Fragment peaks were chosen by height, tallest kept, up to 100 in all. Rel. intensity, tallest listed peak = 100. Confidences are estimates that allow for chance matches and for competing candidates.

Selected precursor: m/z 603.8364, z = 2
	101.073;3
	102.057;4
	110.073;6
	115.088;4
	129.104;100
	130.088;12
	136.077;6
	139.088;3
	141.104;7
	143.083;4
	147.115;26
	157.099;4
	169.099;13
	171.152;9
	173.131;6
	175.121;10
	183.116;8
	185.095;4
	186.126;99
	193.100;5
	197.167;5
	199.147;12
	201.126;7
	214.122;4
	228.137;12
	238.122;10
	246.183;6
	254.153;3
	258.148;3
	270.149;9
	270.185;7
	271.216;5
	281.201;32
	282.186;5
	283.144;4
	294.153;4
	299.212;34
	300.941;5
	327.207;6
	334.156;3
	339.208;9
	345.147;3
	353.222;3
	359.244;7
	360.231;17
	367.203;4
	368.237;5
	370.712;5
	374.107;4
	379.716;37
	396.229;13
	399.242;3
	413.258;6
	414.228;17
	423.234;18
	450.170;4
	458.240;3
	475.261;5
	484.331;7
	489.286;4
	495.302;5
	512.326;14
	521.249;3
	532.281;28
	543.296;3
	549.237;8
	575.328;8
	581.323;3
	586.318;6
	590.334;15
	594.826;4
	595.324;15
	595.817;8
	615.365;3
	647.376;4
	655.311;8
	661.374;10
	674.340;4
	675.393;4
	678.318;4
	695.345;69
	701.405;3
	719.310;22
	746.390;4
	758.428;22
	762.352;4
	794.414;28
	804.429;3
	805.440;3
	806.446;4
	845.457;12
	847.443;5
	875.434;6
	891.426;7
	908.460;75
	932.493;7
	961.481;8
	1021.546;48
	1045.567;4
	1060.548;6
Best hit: GKINVYGDNVK, 0.99
Formula: C53H87N15O17
Monoisotopic mass: 1205.6404 Da
Explained intensity: 63%
Bond coverage: 10 of 10
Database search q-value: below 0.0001
Protein match: Uncharacterized protein (CKN69_07430, A0A2R7ZQK5)
Residues: 83-93
Taxon: Carnobacterium divergens
Peak annotations: y1-H2O = 129.104 | y1-NH3 = 130.088 | imm Y = 136.077 | y1 = 147.115 | b2-NH3 = 169.099 | b2 = 186.126 | int. NV = 214.122 | int. IN = 228.137 | y2 = 246.183 | a3 = 271.216 | b3-H2O = 281.201 | b3-NH3 = 282.186 | b3 = 299.212 | int. INV = 327.207 | y3 = 360.231 | b4-NH3 = 396.229 | b4 = 413.258 | int. YGDN = 450.170 | y4 = 475.261 | a5 = 484.331 | b5-NH3 = 495.302 | b5 = 512.326 | y5 = 532.281 | y10^2+ = 575.328 | precursor-H2O^2+ = 594.826 | precursor-NH3^2+ = 595.324 | b6 = 675.393 | y6-NH3 = 678.318 | y6 = 695.345 | y7 = 794.414 | b8 = 847.443 | y8-NH3 = 891.426 | y8 = 908.460 | b9 = 961.481 | y9 = 1021.546 | b10 = 1060.548

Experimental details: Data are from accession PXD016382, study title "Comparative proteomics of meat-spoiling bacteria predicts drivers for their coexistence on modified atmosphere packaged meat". Experimental condition: material: bacterial cells; medium: meat simulation medium; time: exponential growth phase. For digestion, trypsin was used. Peptides were fragmented with HCD and the spectra were recorded on Q Exactive HF-X.